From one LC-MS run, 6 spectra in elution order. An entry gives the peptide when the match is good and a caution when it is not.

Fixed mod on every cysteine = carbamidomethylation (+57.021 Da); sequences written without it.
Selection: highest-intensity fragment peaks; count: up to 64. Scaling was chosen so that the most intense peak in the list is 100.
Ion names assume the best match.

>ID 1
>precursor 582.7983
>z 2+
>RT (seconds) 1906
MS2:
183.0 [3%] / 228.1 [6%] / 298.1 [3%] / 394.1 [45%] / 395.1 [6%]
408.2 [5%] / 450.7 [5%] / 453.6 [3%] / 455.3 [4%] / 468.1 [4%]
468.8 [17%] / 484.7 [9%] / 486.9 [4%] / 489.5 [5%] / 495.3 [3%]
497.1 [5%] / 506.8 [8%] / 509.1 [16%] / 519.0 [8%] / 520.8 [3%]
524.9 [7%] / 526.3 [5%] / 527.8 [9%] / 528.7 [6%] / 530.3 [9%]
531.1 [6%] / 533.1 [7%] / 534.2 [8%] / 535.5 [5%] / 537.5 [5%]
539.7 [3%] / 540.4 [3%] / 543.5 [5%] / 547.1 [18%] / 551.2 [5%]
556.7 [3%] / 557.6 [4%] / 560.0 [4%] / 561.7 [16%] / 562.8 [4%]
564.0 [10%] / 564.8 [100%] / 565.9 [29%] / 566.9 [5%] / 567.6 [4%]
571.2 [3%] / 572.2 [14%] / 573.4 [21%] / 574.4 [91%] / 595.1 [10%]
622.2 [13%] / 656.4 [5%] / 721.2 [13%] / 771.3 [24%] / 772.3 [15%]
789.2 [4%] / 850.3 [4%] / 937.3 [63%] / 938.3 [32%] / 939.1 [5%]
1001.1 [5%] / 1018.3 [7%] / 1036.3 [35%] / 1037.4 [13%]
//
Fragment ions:
  394.1 y(3)
  509.1 y(4)
  622.2 y(5)
  721.2 y(6)
  850.3 y(7)
  937.3 y(8)
  1036.3 y(9)
  228.1 b(2)
  656.4 b(6)
  771.3 b(7)
  298.1 b(3)-NH3
  526.3 b(5)-NH3
  395.1 y(3) isotope
  772.3 b(7) isotope
  938.3 y(8) isotope
  1037.4 y(9) isotope
Ranked matches:
1. KVSEVIDSCK, probability 99%
Theoretical neutral mass: 1163.5856 Da
Matched intensity: 36%
Neutral mass: 1163.582 Da
Residues whose order the peaks leave open: S8-K10

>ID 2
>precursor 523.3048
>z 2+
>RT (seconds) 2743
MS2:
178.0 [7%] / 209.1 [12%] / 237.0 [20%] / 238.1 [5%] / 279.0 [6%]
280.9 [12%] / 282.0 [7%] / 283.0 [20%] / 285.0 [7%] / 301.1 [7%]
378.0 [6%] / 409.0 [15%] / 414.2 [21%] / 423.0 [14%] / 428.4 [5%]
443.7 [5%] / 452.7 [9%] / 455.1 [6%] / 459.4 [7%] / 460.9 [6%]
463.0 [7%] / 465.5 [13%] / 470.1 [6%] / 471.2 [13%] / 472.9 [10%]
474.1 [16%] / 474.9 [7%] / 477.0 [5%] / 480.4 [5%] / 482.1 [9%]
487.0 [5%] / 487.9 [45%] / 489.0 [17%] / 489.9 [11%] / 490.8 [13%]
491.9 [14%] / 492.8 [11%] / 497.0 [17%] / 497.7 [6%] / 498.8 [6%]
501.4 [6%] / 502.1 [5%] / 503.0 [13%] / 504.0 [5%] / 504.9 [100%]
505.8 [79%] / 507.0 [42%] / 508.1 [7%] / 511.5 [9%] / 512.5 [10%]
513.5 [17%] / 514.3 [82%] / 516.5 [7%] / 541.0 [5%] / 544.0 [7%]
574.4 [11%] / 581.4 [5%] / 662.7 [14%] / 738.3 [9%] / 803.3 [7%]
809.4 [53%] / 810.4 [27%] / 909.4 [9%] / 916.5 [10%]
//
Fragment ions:
  512.5 y(4)
  738.3 y(6)
  809.4 y(7)
  237.0 b(2)
  209.1 a(2)
  514.3 parent-H2O 2+
  810.4 y(7) isotope
Ranked matches:
1. HVALITTYK, probability 95%
Theoretical neutral mass: 1044.5968 Da
Matched intensity: 22%
Neutral mass: 1044.595 Da
Residues whose order the peaks leave open: H1-V2, T6-K9

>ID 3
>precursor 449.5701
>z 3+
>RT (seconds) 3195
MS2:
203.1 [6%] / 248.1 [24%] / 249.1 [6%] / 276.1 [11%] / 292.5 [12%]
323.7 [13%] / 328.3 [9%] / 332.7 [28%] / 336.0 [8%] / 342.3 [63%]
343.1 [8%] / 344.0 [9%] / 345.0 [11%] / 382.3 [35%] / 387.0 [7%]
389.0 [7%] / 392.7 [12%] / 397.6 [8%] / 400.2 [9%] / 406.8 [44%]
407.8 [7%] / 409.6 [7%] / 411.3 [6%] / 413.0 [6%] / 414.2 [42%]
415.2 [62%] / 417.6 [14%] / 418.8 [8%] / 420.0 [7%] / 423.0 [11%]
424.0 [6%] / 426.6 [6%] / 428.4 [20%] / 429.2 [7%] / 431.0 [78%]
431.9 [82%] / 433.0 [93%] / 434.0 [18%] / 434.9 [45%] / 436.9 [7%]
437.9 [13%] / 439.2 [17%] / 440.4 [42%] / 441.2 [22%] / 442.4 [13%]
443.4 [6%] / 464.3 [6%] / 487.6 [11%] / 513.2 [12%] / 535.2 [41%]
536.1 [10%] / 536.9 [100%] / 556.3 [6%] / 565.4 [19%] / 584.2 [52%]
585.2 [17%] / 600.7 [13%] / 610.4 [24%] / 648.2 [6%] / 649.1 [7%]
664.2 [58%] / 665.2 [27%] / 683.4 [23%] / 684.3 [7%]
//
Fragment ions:
  535.2 y(4)
  664.2 y(5)
  332.7 y(5) 2+
  382.3 y(6) 2+
  417.6 y(7) 2+
  513.2 b(5)
  584.2 b(6)
  292.5 b(6) 2+
  683.4 b(7)
  342.3 b(7) 2+
  406.8 b(8) 2+
  464.3 b(9) 2+
  600.7 b(11) 2+ or y(11)-H2O 2+
  536.1 y(4) isotope
  585.2 b(6) isotope
  665.2 y(5) isotope
  684.3 b(7) isotope
Ranked matches:
1. KALAEAVEDICK, probability 99%
Theoretical neutral mass: 1345.6912 Da
Matched intensity: 33%
Neutral mass: 1345.688 Da
Residues whose order the peaks leave open: K1-E5, I10-K12

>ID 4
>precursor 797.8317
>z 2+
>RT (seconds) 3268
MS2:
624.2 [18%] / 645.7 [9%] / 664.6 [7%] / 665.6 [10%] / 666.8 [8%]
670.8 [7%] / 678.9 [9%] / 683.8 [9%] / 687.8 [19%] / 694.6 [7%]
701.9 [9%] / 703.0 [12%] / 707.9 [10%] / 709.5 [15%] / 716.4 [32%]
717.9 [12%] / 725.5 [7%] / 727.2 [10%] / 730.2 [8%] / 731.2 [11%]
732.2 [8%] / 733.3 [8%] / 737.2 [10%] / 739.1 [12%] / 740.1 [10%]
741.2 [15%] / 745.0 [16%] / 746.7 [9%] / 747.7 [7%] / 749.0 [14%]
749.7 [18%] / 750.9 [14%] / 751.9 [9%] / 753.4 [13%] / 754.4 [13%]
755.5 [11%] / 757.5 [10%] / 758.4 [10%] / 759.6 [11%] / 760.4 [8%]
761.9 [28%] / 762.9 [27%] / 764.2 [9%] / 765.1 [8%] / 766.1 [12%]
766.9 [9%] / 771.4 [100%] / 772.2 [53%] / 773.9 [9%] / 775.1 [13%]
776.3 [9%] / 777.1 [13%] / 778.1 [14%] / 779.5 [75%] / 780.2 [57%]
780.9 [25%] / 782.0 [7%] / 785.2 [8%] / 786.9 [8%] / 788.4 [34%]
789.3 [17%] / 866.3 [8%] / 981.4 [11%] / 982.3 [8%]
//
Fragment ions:
  624.2 y(5)
  866.3 y(7)
  981.4 y(8)
  788.4 parent-H2O 2+
  982.3 y(8) isotope
Ranked matches:
1. GYTYEDEITCSEK, probability 90%
Theoretical neutral mass: 1593.6505 Da
Matched intensity: 8%
Neutral mass: 1593.649 Da
Residues whose order the peaks leave open: G1-E5, E7-I8, T9-K13

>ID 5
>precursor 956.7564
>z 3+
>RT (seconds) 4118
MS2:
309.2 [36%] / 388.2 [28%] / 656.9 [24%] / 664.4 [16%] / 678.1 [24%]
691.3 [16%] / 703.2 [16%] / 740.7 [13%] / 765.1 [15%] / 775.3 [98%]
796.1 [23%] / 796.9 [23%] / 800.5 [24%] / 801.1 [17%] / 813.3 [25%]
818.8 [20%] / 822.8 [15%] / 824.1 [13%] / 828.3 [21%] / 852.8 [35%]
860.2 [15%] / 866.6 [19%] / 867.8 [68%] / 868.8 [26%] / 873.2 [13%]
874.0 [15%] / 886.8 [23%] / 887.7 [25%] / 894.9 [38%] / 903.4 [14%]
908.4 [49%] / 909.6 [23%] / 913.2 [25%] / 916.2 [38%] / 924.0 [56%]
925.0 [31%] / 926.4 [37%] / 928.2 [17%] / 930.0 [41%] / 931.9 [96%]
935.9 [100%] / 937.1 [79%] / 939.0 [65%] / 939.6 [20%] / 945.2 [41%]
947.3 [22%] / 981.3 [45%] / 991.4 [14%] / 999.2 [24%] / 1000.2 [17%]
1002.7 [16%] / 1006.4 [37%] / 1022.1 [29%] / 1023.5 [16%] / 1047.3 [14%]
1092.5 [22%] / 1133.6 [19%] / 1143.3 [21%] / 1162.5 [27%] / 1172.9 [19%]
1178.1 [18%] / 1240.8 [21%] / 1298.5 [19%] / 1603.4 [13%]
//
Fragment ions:
  775.3 y(6)
  388.2 y(6) 2+
  1006.4 y(8)
  924.0 y(15) 2+
  981.3 y(16) 2+
  908.4 b(8)
  818.8 b(14) 2+
  931.9 b(16) 2+
  1047.3 b(18) 2+
  866.6 y(14)-H2O 2+
  678.1 b(6) or y(5)
Ranked matches:
1. LGEYNTETNPDCQLQVCAPPYQDR, probability 60%
Neutral mass: 2867.247 Da

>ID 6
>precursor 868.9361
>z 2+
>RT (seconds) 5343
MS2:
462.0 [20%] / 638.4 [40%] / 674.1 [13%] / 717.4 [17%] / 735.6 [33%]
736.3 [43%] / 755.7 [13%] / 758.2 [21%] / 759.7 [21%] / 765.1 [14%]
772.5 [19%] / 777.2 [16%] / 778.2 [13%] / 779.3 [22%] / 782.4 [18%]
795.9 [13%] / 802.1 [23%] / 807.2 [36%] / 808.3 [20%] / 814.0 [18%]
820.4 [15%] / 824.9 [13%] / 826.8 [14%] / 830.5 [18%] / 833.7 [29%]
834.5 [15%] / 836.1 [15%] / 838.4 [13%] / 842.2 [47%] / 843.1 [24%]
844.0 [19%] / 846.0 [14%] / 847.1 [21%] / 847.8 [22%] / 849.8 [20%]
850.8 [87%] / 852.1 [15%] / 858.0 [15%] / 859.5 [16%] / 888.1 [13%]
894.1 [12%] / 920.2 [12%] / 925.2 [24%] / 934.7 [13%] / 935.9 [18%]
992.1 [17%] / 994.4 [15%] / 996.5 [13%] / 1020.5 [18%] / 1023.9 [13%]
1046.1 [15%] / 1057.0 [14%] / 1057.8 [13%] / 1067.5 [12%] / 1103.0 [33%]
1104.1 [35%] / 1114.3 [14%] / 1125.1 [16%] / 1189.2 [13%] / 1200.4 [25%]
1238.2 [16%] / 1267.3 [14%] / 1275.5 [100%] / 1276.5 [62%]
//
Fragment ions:
  1275.5 y(11)
  638.4 y(11) 2+
  462.0 b(4)
  1276.5 y(11) isotope
Ranked matches:
1. FNAEPEQLCLIFAGK, probability 45%
Neutral mass: 1735.858 Da

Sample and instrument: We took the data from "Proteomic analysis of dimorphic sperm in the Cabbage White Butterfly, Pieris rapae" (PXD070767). Sample: Pieris rapae rapae. The study characterizes the sperm proteome of the Cabbage White butterfly, comparing fertilizing eupyrene sperm with anucleate apyrene sperm. Sperm morphs were separated by panning from wild-caught adult males, pooled three males per biological replicate (six per morph), and analyzed label-free with technical replicates. The protease here was trypsin. MS instrument: Orbitrap Fusion Lumos | fragmentation: CID. Fragment m/z values are accurate only to about 0.5.